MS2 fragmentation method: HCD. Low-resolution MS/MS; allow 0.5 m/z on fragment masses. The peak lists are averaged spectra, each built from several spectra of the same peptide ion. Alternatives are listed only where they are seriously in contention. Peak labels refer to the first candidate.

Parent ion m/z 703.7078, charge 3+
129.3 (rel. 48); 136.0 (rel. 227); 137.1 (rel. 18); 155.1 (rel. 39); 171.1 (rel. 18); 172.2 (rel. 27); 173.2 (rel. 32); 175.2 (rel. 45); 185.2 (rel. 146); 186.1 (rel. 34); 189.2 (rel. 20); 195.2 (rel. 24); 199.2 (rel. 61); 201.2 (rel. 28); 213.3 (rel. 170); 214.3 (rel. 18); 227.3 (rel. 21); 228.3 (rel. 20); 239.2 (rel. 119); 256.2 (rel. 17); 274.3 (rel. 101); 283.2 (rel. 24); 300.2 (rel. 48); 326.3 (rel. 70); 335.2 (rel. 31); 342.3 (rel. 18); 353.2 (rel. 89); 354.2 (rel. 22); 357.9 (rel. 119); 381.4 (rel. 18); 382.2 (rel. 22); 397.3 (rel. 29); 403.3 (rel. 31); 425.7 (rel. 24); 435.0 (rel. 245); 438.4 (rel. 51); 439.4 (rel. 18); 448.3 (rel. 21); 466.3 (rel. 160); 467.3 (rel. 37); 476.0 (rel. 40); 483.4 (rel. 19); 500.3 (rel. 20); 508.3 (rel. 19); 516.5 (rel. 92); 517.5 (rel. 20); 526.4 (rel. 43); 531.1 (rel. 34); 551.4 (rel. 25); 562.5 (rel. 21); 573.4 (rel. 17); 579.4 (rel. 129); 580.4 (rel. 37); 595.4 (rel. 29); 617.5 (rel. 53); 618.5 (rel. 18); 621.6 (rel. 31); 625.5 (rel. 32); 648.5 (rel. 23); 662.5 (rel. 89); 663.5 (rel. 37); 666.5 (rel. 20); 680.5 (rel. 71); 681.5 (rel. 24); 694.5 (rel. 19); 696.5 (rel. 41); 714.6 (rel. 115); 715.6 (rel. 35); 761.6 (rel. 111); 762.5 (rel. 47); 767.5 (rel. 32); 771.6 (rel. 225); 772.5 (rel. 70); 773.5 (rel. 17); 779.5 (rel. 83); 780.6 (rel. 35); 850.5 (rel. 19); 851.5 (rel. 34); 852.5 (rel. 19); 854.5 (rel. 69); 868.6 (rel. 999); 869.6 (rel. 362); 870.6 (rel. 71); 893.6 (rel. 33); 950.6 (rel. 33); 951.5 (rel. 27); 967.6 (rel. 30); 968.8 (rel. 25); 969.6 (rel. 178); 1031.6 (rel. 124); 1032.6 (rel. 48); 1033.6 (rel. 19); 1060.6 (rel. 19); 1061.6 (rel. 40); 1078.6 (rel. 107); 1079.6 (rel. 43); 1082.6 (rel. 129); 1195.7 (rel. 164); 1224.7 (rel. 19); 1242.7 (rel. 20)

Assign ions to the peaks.
175.2  y1
239.2  b2
274.3  y2
335.2  b3-H2O
353.2  b3
354.2  b3+i
357.9  y6²⁺
403.3  y3
435.0  y8²⁺
448.3  b4-H2O
466.3  b4
467.3  b4+i
476.0  b9²⁺
516.5  y9²⁺ or y4
551.4  a5
579.4  b5
617.5  y5
618.5  y5+i
621.6  b11²⁺
662.5  b6-H2O
680.5  b6
681.5  b6+i
696.5  y6-H2O
714.6  y6
761.6  b7-H2O
771.6  y7
772.5  y7+i
779.5  b7
780.6  b7+i
851.5  y8-NH3
852.5  y8-NH3+i
868.6  y8
869.6  y8+i
893.6  b8
950.6  b9
1031.6  y9
1032.6  y9+i
1061.6  b10-NH3
1078.6  b10
1079.6  b10+i

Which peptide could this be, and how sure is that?
THNIITVNGQYPGPTLEVR 99%

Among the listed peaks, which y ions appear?
y1, y2, y3, y5, y6, y7, y8 and y9.

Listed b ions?
b2, b3, b4, b5, b6, b7, b8, b9, b10 and b11.

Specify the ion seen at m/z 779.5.
m/z 779.5 = b7; the first 7 residues (THNIITV), charge 1+.